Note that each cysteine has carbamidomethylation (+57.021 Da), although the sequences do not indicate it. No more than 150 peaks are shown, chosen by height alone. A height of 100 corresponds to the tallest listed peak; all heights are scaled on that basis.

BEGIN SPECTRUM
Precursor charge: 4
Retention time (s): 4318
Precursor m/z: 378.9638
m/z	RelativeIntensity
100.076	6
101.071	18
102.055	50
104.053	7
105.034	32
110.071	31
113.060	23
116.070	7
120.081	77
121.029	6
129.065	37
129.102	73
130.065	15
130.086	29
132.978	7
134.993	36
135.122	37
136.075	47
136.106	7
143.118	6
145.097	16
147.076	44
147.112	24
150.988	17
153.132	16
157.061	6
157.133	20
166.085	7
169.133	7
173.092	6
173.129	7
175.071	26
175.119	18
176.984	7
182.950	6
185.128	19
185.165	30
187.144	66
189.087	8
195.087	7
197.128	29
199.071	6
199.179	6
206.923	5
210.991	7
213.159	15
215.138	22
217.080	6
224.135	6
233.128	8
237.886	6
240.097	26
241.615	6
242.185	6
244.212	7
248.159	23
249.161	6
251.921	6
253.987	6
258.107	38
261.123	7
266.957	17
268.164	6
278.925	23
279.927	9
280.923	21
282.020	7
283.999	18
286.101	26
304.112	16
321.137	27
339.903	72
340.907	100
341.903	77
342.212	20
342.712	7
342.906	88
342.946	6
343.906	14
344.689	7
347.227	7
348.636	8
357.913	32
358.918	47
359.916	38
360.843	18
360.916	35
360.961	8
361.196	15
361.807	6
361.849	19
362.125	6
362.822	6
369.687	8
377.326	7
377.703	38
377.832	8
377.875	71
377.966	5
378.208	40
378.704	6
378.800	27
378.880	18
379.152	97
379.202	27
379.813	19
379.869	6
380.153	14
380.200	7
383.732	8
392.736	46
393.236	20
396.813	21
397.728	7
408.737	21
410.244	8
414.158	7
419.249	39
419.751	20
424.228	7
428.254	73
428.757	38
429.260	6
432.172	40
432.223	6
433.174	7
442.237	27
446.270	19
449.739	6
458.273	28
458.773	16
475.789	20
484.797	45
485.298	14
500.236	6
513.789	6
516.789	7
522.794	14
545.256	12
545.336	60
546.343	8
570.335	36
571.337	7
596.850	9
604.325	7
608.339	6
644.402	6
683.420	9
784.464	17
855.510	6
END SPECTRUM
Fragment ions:
* 147.112 = y1
* 248.159 = y2
* 442.237 = y4
* 570.335 = y5
* 683.420 = y6
* 342.212 = y6++
* 784.464 = y7
* 392.736 = y7++
* 855.510 = y8
* 428.254 = y8++
* 484.797 = y9++
* 175.071 = b2
* 304.112 = b3
* 432.172 = b4
* 545.256 = b5
* 129.102 = y1-H2O
* 130.086 = y1-NH3
* 116.070 = y2-NH3++
* 424.228 = y4-H2O
* 383.732 = y7-H2O++
* 419.249 = y8-H2O++
* 475.789 = y9-H2O++
* 596.850 = y11-NH3++
* 157.061 = b2-H2O
* 286.101 = b3-H2O
* 414.158 = b4-H2O
* 147.076 = a2
* 101.071 = imm. Q
* 102.055 = imm. E
* 110.071 = imm. H
* 249.161 = y2 13C
* 342.712 = y6++ 13C
* 393.236 = y7++ 13C
* 419.751 = y8-H2O++ 13C
* 428.757 = y8++ 13C
* 429.260 = y8++ 13C2
* 433.174 = b4 13C
* 485.298 = y9++ 13C
* 571.337 = y5 13C
Plausible peptides:
1. SSEQILATLKGHTK - very strong
Mods: none
Formula: C65H113N19O22
Explained intensity: 29%
Organism: Homo sapiens

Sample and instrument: Sample source (organism): Homo sapiens. Proteolysis: trypsin. How were the ions fragmented? By HCD.